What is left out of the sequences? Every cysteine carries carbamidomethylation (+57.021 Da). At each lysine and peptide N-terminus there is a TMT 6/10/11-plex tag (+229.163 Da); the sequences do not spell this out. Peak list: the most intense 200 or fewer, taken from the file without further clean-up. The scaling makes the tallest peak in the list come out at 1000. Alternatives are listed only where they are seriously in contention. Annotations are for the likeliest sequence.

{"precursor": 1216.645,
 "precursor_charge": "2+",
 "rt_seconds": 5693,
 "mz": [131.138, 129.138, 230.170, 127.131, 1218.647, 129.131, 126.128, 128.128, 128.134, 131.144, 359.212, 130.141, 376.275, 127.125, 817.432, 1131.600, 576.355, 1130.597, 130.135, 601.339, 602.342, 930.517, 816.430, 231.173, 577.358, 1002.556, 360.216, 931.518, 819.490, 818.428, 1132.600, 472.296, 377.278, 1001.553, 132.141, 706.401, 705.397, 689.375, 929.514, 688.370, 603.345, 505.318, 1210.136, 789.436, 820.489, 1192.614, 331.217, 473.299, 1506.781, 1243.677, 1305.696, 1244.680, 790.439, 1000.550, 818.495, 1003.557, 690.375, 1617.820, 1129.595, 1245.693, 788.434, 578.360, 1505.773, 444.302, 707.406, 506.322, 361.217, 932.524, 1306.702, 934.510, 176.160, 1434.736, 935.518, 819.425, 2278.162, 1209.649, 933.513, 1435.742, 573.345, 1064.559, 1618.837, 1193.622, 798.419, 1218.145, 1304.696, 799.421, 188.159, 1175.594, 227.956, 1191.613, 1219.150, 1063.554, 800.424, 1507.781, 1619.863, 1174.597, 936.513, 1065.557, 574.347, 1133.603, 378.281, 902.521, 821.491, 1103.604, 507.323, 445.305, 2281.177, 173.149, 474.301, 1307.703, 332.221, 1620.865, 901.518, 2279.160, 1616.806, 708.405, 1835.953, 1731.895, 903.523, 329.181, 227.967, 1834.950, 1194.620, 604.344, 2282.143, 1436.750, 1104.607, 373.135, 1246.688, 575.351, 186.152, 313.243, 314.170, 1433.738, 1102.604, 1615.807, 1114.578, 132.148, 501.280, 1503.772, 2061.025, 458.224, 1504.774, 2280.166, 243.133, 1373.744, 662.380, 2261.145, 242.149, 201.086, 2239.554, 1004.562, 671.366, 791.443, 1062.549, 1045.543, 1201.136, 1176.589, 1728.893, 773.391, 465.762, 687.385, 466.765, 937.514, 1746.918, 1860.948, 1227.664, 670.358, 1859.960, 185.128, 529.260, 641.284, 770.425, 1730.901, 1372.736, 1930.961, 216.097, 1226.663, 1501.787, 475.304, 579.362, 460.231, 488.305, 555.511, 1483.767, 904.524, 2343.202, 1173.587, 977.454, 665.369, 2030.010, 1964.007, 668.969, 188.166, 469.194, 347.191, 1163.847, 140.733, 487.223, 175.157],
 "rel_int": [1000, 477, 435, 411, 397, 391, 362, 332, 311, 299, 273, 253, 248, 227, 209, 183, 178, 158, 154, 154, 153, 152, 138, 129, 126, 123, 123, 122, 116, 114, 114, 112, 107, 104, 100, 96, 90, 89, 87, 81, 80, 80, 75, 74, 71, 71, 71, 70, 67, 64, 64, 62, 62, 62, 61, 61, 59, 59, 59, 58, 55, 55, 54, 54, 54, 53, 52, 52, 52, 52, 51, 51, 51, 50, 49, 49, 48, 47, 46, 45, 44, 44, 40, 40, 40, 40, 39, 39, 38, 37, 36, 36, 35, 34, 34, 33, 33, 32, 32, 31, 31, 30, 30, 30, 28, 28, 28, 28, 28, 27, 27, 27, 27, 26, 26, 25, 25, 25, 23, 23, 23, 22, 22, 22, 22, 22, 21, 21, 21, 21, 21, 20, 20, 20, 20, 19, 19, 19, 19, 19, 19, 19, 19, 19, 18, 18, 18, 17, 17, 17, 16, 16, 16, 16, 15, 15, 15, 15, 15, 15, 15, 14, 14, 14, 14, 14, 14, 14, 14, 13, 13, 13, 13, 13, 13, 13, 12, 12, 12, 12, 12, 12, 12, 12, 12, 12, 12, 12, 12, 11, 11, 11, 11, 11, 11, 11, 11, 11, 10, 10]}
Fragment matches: 131.138 [reporter], 129.138 [reporter], 230.170 [whole tag], 127.131 [reporter], 129.131 [reporter], 126.128 [reporter], 128.128 [reporter], 128.134 [reporter], 131.144 [reporter], 359.212 [b1], 130.141 [reporter], 376.275 [y1], 127.125 [reporter], 576.355 [y3], 130.135 [reporter], 601.339 [b3], 816.430 [b5], 231.173 [whole tag 13C], 577.358 [y3 13C], 360.216 [b1 13C], 472.296 [b2], 377.278 [y1 13C], 132.141 [reporter 13C], 705.397 [y4], 929.514 [b6], 688.370 [b4], 505.318 [y2], 331.217 [a1], 473.299 [b2 13C], 1000.550 [b7], 1129.595 [b8], 788.434 [a5], 578.360 [y3 13C2], 444.302 [a2], 506.322 [y2 13C], 361.217 [b1 13C2], 934.510 [y6 13C], 935.518 [y6 13C2], 933.513 [y6], 573.345 [a3], 798.419 [b5-H2O], 799.421 [b5-H2O 13C], 800.424 [b5-H2O 13C2], 936.513 [y6 13C3], 574.347 [a3 13C], 378.281 [y1 13C2], 902.521 [a6 13C], 507.323 [y2 13C2], 445.305 [a2 13C], 474.301 [b2 13C2], 332.221 [a1 13C], 901.518 [a6], 903.523 [a6 13C2], 329.181 [internal-SQL], 373.135 [internal-QED], 575.351 [a3 13C2], 314.170 [internal-LAE], 132.148 [reporter 13C], 1503.772 [y11], 458.224 [internal-LESQ], 1504.774 [y11 13C], 1062.549 [y7], 687.385 [y4-H2O], 670.358 [b4-H2O], 475.304 [b2 13C3], 579.362 [y3 13C3], 904.524 [a6 13C3], 1173.587 [y8-NH3]
Candidate: ELESQLAEIQEDLEAEK
Confidence: near certain
Modifications: only the fixed ones
Molecular formula: C99[13C]8H176N22[15N]2O39
Backbone bonds with an ion: 14 of 16
Residues the ladder does not order: I9-Q10, D12-L13

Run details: The specimen is from Drosophila melanogaster. Sample details: material: embryos; time: 18-24 h after egg laying; extract: anti-HA immunoprecipitation; mixed conditions: BRWD3-HA IP and Oregon-R control IP, 3 replicates each. Proteins were proteolysed with trypsin. Spectra were acquired by HCD fragmentation; the instrument was Orbitrap Fusion.